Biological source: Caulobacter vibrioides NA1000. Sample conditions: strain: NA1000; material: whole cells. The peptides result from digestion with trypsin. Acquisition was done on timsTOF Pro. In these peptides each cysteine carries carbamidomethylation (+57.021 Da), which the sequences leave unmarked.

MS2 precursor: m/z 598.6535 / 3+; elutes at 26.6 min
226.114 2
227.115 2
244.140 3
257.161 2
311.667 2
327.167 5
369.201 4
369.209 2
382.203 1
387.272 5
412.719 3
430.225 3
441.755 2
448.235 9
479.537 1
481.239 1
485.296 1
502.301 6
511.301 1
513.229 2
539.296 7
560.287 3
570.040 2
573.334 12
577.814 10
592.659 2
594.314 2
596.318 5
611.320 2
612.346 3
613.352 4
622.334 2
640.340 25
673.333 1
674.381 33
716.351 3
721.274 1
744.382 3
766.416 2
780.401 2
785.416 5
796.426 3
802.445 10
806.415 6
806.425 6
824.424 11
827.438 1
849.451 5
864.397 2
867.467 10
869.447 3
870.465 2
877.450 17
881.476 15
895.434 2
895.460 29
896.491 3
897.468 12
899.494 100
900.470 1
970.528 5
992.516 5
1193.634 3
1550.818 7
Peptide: SRPPTTPSAPQTADLVR
Match confidence: confident, 99%
Close rivals: none in contention
Calculated monoisotopic mass: 1792.9432 Da | Precursor mass error: -2.5 ppm | Explained intensity: 82% | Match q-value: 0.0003 | Protein's organism: Caulobacter vibrioides | Precursor neutral mass: 1792.939 Da | Residues the ladder does not order: S1-R2, P3-T5, L15-R17
Labelled peaks: 227.115 = b2-NH3; 244.140 = b2; 257.161 = y2-NH3; 311.667 = b6-H2O 2+; 327.167 = int PQT; 369.201 = b7 2+; 387.272 = y3; 412.719 = b8 2+; 448.235 = b9 2+; 481.239 = int PSAPQ; 502.301 = y4; 511.301 = a5; 513.229 = int PQTAD; 539.296 = b5; 573.334 = y5; 577.814 = y11 2+; 592.659 = parent-H2O 3+; 611.320 = b12 2+; 612.346 = a6; 622.334 = b6-H2O; 640.340 = b6; 674.381 = y6; 785.416 = y7-NH3; 796.426 = a8; 802.445 = y7; 806.415 = b8-H2O; 824.424 = b8; 867.467 = a9; 877.450 = b9-H2O; 881.476 = y8-H2O; 895.460 = b9; 899.494 = y8; 970.528 = y9; 992.516 = b10; 1550.818 = y15